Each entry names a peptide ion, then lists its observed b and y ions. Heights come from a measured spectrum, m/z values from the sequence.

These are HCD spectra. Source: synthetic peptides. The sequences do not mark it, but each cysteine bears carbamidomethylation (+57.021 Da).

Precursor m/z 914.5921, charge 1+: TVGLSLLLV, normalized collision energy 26
(201.123 0.09) b2
(258.145 0.17) b3
(371.229 0.27) b4
(458.261 0.12) b5
(684.429 1.00) b7
(714.476 0.10) y7
(797.513 0.55) b8

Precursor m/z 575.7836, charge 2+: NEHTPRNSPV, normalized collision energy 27
(215.139 0.20) y2
(244.093 0.07) b2
(302.171 0.03) y3
(381.152 0.28) b3
(425.202 0.01) b7++
(454.241 1.00) y8++
(468.718 0.09) b8++
(482.199 0.30) b4
(517.244 0.05) b9++
(518.762 0.11) y9++
(572.315 0.02) y5
(669.368 0.78) y6
(735.353 0.01) b6
(770.416 0.50) y7
(849.396 0.02) b7
(907.474 0.21) y8
(936.428 0.10) b8

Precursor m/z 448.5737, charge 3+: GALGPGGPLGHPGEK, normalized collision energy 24
(129.066 0.06) b2
(147.113 0.02) y1
(215.618 0.01) y4++
(242.150 0.10) b3
(276.155 0.01) y2
(284.148 0.01) y5++
(299.171 0.11) b4
(312.659 0.01) y6++
(333.177 0.01) y3
(396.224 0.01) b5
(417.727 0.06) y8++
(430.230 0.19) y4
(446.238 0.09) y9++
(453.246 0.01) b6
(474.749 0.11) y10++
(510.267 0.01) b7
(523.275 0.95) y11++
(551.786 1.00) y12++
(567.289 0.02) y5
(607.320 0.01) b8
(608.328 0.17) y13++
(624.310 0.08) y6
(737.394 0.02) y7
(834.447 0.07) y8
(891.468 0.03) y9
(948.490 0.06) y10
(1045.542 0.01) y11
(1102.564 0.01) y12

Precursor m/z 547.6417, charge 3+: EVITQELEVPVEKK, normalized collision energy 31
(147.113 0.07) y1
(229.118 0.18) b2
(275.208 0.16) y2
(300.689 0.28) y5++
(342.202 0.02) b3
(350.224 0.02) y6++
(404.250 0.08) y3
(443.250 0.02) b4
(471.287 0.03) y8++
(503.319 0.05) y4
(535.808 0.08) y9++
(599.838 0.17) y10++
(600.372 1.00) y5
(650.361 0.84) y11++
(699.440 0.25) y6
(706.903 0.31) y12++
(813.435 0.03) b7
(828.483 0.28) y7
(941.567 0.24) y8
(1070.609 0.29) y9
(1198.668 0.03) y10

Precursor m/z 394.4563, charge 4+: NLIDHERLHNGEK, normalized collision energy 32
(147.113 0.88) y1
(228.134 0.08) b2
(276.155 0.08) y2
(297.156 0.06) b5++
(333.177 0.28) y3
(373.860 0.71) y9+++
(412.202 1.00) y10+++
(427.236 0.16) y7++
(447.220 0.40) y4
(449.897 0.45) y11+++
(491.757 0.45) y8++
(560.286 0.85) y9++
(584.279 0.08) y5
(617.800 0.82) y10++
(674.342 0.25) y11++
(853.464 0.06) y7

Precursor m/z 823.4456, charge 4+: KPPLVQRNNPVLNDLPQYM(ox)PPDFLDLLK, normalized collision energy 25
(147.113 0.04) y1
(226.155 0.02) b2
(260.197 0.01) y2
(480.774 0.02) y8++
(488.308 0.01) y4
(529.298 0.40) b14+++
(529.300 0.40) y9++
(599.344 0.01) b16+++
(602.818 0.04) y10++
(622.367 0.03) b11++
(642.030 0.01) b17+++
(678.909 0.03) b12++
(684.349 0.02) y11++
(696.385 0.04) b18+++
(735.931 0.02) b13++
(745.397 0.01) b19+++
(793.444 0.26) b14++
(796.905 0.14) y13++
(849.986 0.84) b15++
(863.487 0.02) y7
(898.513 0.03) b16++
(960.540 0.12) y8
(962.542 1.00) b17++
(973.500 0.02) b25+++
(1044.073 0.12) b18++
(1057.593 0.63) y9
(1117.591 0.12) b19++
(1122.585 0.02) y19++
(1204.628 0.07) y10
(1367.692 0.04) y11
(1495.750 0.01) y12

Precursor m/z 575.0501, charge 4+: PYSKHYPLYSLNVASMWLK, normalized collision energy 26
(147.113 0.08) y1
(260.197 0.03) y2
(261.123 0.04) b2
(332.678 0.03) y5++
(388.690 0.05) b6++
(446.276 0.10) y3
(488.582 0.13) b12+++
(493.758 0.02) b8++
(521.605 0.07) b13+++
(574.810 0.62) y10++
(577.317 0.13) y4
(613.309 0.03) b5
(618.806 0.35) b10++
(664.349 0.73) y5
(675.348 0.35) b11++
(732.370 1.00) b12++
(735.386 0.65) y6
(776.373 0.03) b6
(781.904 0.36) b13++
(817.422 0.03) b14++
(834.454 0.12) y7
(948.497 0.07) y8

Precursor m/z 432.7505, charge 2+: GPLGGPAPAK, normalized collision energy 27
(147.113 0.11) y1
(155.081 0.56) b2
(218.150 0.03) y2
(268.166 0.14) b3
(315.203 0.26) y3
(325.187 0.08) b4
(382.208 0.05) b5
(404.240 0.21) y9++
(483.293 0.11) y5
(540.314 0.18) y6
(550.298 0.05) b7
(597.336 1.00) y7
(710.420 0.50) y8
(718.388 0.03) b9

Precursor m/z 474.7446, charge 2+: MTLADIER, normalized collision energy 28
(175.119 0.05) y1
(233.095 0.35) b2
(304.162 0.03) y2
(346.180 0.05) b3
(358.701 0.06) y6++
(409.224 0.03) y7++
(417.246 0.14) y3
(532.273 0.28) y4
(603.310 0.68) y5
(716.394 1.00) y6
(817.441 0.49) y7

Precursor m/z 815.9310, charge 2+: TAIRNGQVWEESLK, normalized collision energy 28
(147.113 0.88) y1
(260.197 0.34) y2
(347.229 0.79) y3
(476.271 0.64) y4
(578.299 0.31) b10++
(673.347 0.20) y11++
(686.336 0.20) b12++
(791.393 0.63) y6
(840.469 1.00) b8
(1026.548 0.35) b9
(1155.591 0.28) b10
(1371.665 0.28) b12

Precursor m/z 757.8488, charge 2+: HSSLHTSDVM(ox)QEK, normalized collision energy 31
(225.098 1.00) b2
(276.155 0.30) y2
(425.214 0.38) b4
(551.249 0.35) y4
(562.273 0.49) b5
(650.318 0.45) y5
(684.796 0.40) b12++
(689.319 0.47) y12++
(852.377 0.37) y7
(865.380 0.60) b8
(953.424 0.73) y8
(964.448 0.29) b9
(1090.483 0.62) y9
(1290.599 0.56) y11

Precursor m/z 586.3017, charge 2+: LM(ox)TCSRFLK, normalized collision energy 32
(147.113 0.41) y1
(260.197 0.09) y2
(261.127 0.16) b2
(383.173 0.06) b6++
(456.242 0.14) y7++
(529.760 0.29) y8++
(650.398 0.11) y5
(765.338 0.05) b6
(810.429 0.25) y6
(911.477 1.00) y7
(1025.491 0.11) b8

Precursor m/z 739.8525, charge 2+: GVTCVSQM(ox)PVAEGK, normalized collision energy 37
(147.113 0.08) y1
(157.097 0.38) b2
(204.134 0.57) y2
(258.145 0.17) b3
(333.177 0.22) y3
(404.214 0.61) y4
(418.175 0.08) b4
(481.734 0.01) y9++
(503.282 0.05) y5
(517.244 0.03) b5
(531.268 0.03) y10++
(600.335 1.00) y6
(711.342 0.01) y13++
(732.334 0.01) b7
(747.371 0.13) y7
(875.429 0.03) y8
(879.370 0.01) b8
(962.461 0.24) y9
(1061.530 0.08) y10
(1221.560 0.02) y11
(1322.608 0.01) y12

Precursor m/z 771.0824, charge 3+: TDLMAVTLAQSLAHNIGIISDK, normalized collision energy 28
(147.113 0.02) y1
(217.082 0.25) b2
(330.166 0.49) b3
(349.172 0.08) y3
(461.206 0.11) b4
(462.256 0.05) y4
(498.777 0.01) y9++
(532.244 0.17) b5
(575.340 0.01) y5
(631.312 0.08) b6
(632.361 0.06) y6
(634.354 0.03) y12++
(698.383 0.06) y13++
(732.360 0.02) b7
(733.902 0.28) y14++
(745.445 0.02) y7
(790.444 0.22) y15++
(840.968 0.83) y16++
(859.488 0.03) y8
(890.502 0.70) y17++
(926.020 1.00) y18++
(991.541 0.64) y19++
(996.547 0.06) y9
(1048.083 0.24) y20++
(1067.584 0.06) y10
(1105.596 0.04) y21++
(1180.668 0.03) y11
(1267.700 0.03) y12
(1395.759 0.03) y13